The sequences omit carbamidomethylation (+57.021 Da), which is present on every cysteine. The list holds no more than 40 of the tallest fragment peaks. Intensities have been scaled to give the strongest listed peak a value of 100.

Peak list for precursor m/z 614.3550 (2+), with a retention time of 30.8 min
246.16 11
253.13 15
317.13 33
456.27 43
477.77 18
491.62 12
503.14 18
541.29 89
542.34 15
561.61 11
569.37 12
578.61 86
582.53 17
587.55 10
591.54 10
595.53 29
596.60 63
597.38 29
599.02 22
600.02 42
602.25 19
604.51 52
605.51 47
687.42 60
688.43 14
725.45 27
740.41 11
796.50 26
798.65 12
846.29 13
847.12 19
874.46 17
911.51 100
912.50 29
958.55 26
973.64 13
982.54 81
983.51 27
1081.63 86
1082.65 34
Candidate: LRGVDALADAVK [confident, 99%]
Mods: none | Chemical formula: C53H94N16O17 | Calculated mass: 1226.6983 Da | Matched intensity: 55% | Bond coverage: 7 of 11 | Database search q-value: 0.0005 | From protein: Chaperonin GroEL (groEL, P28598) | Species: Bacillus subtilis | Peptide ends: one end was not made by the enzyme
Annotation:
b9+	911.51
b5+	541.29
b11+	1081.63
b10+	982.54
y7+	687.42
b9++	456.27
b11+ iso1	1082.65
y3+	317.13
b9+ iso1	912.50
b10+ iso1	983.51
b7+	725.45
b8+	796.50
y10+	958.55
b2-NH3+	253.13
b5+ iso1	542.34
y7+ iso1	688.43
y2+	246.16

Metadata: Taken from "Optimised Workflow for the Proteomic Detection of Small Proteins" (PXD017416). Sample organism: Bacillus subtilis subsp. subtilis str. 168. The sample: strain: 168 trp+; material: cells (intracellular proteins); extract: Lys-C digest; method: LTQ Orbitrap Elite, CID. The data were collected using CID fragmentation. MS2 resolution: low (0.5 m/z tolerance).